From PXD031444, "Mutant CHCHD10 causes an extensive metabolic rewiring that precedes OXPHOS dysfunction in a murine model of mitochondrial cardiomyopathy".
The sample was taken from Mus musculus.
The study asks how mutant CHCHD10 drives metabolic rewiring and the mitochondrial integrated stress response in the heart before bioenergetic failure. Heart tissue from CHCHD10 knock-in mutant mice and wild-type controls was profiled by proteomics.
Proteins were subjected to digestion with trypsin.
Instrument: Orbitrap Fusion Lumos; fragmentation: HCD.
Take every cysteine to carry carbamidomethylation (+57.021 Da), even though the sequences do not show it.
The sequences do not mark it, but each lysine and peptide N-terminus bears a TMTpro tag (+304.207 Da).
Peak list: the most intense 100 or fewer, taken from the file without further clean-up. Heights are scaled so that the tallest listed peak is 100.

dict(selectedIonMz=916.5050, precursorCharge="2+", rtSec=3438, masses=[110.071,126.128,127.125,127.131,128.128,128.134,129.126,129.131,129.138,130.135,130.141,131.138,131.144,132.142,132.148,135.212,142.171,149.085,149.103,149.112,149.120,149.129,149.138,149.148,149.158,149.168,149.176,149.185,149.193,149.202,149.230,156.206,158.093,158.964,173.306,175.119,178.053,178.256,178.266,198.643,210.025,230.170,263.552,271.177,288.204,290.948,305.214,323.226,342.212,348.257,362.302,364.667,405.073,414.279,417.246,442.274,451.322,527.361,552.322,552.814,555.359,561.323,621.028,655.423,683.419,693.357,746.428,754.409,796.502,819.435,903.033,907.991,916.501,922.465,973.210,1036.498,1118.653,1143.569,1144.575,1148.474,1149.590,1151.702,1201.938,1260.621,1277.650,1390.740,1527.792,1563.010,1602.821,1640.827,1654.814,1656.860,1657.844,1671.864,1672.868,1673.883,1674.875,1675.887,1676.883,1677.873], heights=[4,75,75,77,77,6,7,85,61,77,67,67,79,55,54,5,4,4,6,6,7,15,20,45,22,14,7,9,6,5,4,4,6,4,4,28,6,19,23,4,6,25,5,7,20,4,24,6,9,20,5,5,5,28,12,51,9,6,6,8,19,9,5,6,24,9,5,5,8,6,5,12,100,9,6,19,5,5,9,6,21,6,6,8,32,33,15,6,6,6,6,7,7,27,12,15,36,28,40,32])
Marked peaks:
175.119 → y1
288.204 → y2
417.246 → y3
693.357 → y5
922.465 → y7
1036.498 → y8
1149.590 → y9
1277.650 → y10
1390.740 → y11
442.274 → b1
555.359 → b2
683.419 → b3
796.502 → b4
158.093 → y1-17
271.177 → y2-17
1260.621 → y10-17
561.323 → b7-18(2+)
1527.792 → b10-17
414.279 → a1
527.361 → a2
655.423 → a3
907.991 → p-17(2+)
916.501 → p(2+)
110.071 → imm. H
305.214 → whole tag
126.128 → reporter
127.125 → reporter
127.131 → reporter
128.128 → reporter
128.134 → reporter
129.126 → reporter
129.131 → reporter
129.138 → reporter
130.135 → reporter
130.141 → reporter
131.138 → reporter
131.144 → reporter
132.142 → reporter
132.148 → reporter
Rank 1: HLQINQTFEELR (0.99)
PTMs: only the fixed ones
Elemental formula: C75[13C]7H131N21[15N]2O24
Calculated mass: 1830.9913 Da
Mass error: +2.3 ppm
Share of listed intensity explained: 68%
Cleavages seen: 9 of 11
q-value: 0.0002
Source protein: Signal transducer and activator of transcription 5B (Stat5b, P42232)
Residues: 141-152
Protein's organism: Mus musculus
Residues the ladder does not order: Q6-T7, F8-E9